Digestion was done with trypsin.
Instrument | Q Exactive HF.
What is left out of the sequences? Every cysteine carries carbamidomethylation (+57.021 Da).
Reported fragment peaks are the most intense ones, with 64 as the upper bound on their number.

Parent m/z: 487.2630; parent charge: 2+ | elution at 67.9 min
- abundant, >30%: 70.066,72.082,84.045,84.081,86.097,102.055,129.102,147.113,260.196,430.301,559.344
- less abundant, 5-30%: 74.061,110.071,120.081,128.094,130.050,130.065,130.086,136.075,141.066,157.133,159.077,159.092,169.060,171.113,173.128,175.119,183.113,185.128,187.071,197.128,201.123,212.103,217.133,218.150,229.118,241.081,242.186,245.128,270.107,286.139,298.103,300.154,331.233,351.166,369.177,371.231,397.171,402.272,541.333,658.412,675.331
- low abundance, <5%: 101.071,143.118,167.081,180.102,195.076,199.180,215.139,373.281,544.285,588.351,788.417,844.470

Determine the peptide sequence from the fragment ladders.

A precursor at m/z 487.2630 with charge 2+ means a neutral mass of 972.511 Da.

Here is the y series, read from the C-terminus and starting from water plus a proton (19.018):
y1 147.113: +128.095 = K
y2 260.196: +113.083 = L/I
y3 373.281: +113.085 = L/I
y4 430.301: +57.020 = G
y5 559.344: +129.043 = E
y6 658.412: +99.068 = V
y8 844.470: +186.058 = possibly A + D, or E + G (order not shown)
Last y ion to whole peptide (MH+): 129.05 = E

So far the sequence reads E{186.058}VEGLLK, with masses in place of the unread parts. Each L may be isoleucine.

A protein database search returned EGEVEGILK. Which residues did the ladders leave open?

Gap 186.058 -> GE (186.064)
Whole peptide: calculated 972.513 Da, measured 972.511.

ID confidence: 99%
Assigned peaks: [(147.113, "y1"), (260.196, "y2"), (373.281, "y3"), (430.301, "y4"), (559.344, "y5"), (658.412, "y6"), (844.470, "y8"), (187.071, "b2"), (129.102, "y1-H2O"), (130.086, "y1-NH3"), (242.186, "y2-H2O"), (541.333, "y5-H2O"), (169.060, "b2-H2O"), (298.103, "b3-H2O"), (397.171, "b4-H2O"), (102.055, "a1"), (159.077, "a2"), (143.118, "GI-CO internal"), (171.113, "GI internal"), (201.123, "EV-CO internal"), (229.118, "EV internal"), (286.139, "GEV internal"), (300.154, "EGI internal"), (72.082, "imm(V)"), (84.045, "imm(E-H2O)"), (84.081, "imm(K-NH3)"), (86.097, "imm(L/I)")]